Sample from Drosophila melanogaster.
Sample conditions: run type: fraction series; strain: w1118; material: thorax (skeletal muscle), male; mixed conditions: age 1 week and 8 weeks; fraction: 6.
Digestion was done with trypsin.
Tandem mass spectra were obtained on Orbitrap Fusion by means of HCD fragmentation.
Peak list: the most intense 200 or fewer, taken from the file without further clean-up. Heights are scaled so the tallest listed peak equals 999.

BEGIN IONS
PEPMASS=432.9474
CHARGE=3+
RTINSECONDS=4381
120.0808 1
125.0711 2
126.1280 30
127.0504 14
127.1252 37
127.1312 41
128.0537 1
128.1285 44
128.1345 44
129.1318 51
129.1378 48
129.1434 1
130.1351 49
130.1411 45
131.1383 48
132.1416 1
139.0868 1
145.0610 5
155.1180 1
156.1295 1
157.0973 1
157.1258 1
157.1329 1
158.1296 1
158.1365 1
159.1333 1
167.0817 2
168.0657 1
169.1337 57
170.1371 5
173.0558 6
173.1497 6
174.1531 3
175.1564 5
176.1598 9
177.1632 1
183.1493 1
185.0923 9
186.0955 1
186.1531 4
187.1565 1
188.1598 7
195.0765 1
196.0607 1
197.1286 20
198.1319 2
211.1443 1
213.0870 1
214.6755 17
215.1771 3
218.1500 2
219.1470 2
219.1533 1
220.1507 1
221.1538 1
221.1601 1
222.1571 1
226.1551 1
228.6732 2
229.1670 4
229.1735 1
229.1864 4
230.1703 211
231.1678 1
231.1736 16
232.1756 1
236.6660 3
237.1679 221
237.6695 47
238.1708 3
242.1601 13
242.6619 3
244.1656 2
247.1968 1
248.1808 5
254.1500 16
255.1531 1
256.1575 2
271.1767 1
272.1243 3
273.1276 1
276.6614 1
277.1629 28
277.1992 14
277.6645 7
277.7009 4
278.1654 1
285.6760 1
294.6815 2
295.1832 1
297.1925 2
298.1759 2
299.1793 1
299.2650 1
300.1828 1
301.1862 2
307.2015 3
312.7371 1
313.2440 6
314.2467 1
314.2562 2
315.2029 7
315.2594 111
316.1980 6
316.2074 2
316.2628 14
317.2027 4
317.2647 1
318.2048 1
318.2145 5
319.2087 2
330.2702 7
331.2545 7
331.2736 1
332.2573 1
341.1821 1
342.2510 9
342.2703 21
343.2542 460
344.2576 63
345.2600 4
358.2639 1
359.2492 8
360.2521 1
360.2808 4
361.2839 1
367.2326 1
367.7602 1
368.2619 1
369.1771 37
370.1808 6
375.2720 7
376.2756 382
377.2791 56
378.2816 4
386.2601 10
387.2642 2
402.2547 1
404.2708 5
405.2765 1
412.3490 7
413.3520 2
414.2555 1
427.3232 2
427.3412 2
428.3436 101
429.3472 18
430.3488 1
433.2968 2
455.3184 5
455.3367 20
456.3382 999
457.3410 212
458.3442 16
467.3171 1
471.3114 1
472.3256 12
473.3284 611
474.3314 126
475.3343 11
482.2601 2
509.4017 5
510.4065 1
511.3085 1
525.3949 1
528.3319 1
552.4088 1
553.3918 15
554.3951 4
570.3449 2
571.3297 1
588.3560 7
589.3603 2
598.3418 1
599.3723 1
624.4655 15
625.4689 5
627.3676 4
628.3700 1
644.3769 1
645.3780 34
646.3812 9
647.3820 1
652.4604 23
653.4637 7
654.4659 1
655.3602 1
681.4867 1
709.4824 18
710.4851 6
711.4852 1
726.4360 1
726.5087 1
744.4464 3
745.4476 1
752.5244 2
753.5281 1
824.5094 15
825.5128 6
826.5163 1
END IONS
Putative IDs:
  [TMT6plex]-LIPVGDPK[TMT6plex]: 99%
Formula: C55[13C]8H107N11[15N]2O15
Mass error: -1.2 ppm
Explained intensity: 92%
Bond coverage: 7 of 7
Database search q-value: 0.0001
Source protein: Titin (sls, Q9I7U4)
Taxon: Drosophila melanogaster
Order not shown by the fragments: none
Peak annotations: 376.28 -> y1, 473.33 -> y2, 237.17 -> y2(2+), 588.36 -> y3, 294.68 -> y3(2+), 645.38 -> y4, 744.45 -> y5, 343.25 -> b1, 456.34 -> b2, 553.39 -> b3, 652.46 -> b4, 709.48 -> b5, 824.51 -> b6, 358.26 -> y1-H2O, 359.25 -> y1-NH3, 455.32 -> y2-H2O, 570.34 -> y3-H2O, 571.33 -> y3-NH3, 285.68 -> y3-H2O(2+), 627.37 -> y4-H2O, 726.44 -> y5-H2O, 315.26 -> a1, 428.34 -> a2, 525.39 -> a3, 624.47 -> a4, 681.49 -> a5, 145.06 -> GD-CO internal, 157.10 -> VG internal, 169.13 -> PV-CO internal, 173.06 -> GD internal, 183.15 -> IP-CO internal, 185.09 -> DP-CO internal, 197.13 -> PV internal, 211.14 -> IP internal, 213.09 -> DP internal, 254.15 -> PVG internal, 272.12 -> VGD internal, 367.23 -> IPVG internal, 369.18 -> PVGD internal, 230.17 -> cleaved tag, 126.13 -> reporter, 127.13 -> reporter, 127.13 -> reporter, 128.13 -> reporter, 128.13 -> reporter, 129.13 -> reporter, 129.14 -> reporter, 129.14 -> reporter, 130.14 -> reporter, 130.14 -> reporter, 131.14 -> reporter, 132.14 -> reporter isotope, 170.14 -> PV-CO internal isotope, 186.10 -> DP-CO internal isotope, 198.13 -> PV internal isotope, 231.17 -> cleaved tag isotope, 232.18 -> cleaved tag 2nd isotope, 237.67 -> y2(2+) isotope, 238.17 -> y2(2+) 2nd isotope, 255.15 -> PVG internal isotope, 273.13 -> VGD internal isotope, 295.18 -> y3(2+) isotope, 316.26 -> a1 isotope, 317.26 -> a1 2nd isotope, 344.26 -> b1 isotope, 345.26 -> b1 2nd isotope, 360.25 -> y1-NH3 isotope, 370.18 -> PVGD internal isotope, 377.28 -> y1 isotope, 378.28 -> y1 2nd isotope, 429.35 -> a2 isotope, 430.35 -> a2 2nd isotope, 457.34 -> b2 isotope, 458.34 -> b2 2nd isotope, 474.33 -> y2 isotope, 475.33 -> y2 2nd isotope, 554.40 -> b3 isotope, 589.36 -> y3 isotope, 625.47 -> a4 isotope, 628.37 -> y4-H2O isotope, 646.38 -> y4 isotope, 647.38 -> y4 2nd isotope, 653.46 -> b4 isotope, 654.47 -> b4 2nd isotope, 710.49 -> b5 isotope, 711.49 -> b5 2nd isotope, 745.45 -> y5 isotope, 825.51 -> b6 isotope, 826.52 -> b6 2nd isotope